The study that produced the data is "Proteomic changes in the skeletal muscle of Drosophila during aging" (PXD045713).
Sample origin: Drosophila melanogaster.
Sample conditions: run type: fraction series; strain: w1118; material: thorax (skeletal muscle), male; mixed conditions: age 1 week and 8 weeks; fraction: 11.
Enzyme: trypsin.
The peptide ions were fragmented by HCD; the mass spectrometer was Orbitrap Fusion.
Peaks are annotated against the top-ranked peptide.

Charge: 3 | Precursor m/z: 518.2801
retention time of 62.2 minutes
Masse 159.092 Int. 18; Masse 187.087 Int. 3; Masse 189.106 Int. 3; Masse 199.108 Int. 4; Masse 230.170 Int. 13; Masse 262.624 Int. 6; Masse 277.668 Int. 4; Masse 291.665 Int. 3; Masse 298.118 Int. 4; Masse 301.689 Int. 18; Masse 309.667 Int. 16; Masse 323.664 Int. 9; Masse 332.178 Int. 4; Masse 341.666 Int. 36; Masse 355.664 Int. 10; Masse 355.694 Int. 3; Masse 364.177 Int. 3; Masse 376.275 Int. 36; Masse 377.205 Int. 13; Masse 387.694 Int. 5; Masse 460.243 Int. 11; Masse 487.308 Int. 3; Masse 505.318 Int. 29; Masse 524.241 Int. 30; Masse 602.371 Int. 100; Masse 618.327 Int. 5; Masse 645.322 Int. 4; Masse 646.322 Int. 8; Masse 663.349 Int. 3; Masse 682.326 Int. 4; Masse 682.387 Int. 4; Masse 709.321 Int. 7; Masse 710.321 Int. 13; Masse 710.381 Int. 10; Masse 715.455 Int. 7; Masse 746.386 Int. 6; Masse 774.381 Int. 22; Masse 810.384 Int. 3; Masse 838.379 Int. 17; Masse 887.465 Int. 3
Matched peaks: [(376.275, "y1 +K[TMT6plex]"), (505.318, "y2 +E"), (602.371, "y3 +P"), (301.689, "y3^2+"), (715.455, "y4 +I"), (377.205, "b1 +[TMT6plex]-M[Oxidation]"), (524.241, "b2 +M[Oxidation]"), (710.321, "b3 +W"), (838.379, "b4 +Q"), (487.308, "y2-18"), (460.243, "b2-64"), (646.322, "b3-64"), (774.381, "b4-64"), (887.465, "b5-64"), (682.326, "a3"), (810.384, "a4"), (159.092, "imm(W)"), (230.170, "tag ion")]
Peptide call: [TMT6plex]-M[Oxidation]M[Oxidation]WQIPEK[TMT6plex] (99%)
Modifications: a TMT 6/10/11-plex tag on the N-terminus, oxidation on M1, oxidation on M2 and a TMT 6/10/11-plex tag on K8; Chemical formula: C64[13C]8H115N13[15N]2O18S2; Calculated mass: 1551.8195 Da; Mass error: -0.7 ppm; Matched intensity: 70%; Cleavages seen: 7 of 7; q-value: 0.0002; Precursor neutral mass: 1551.818 Da; Stretches of unproven order: none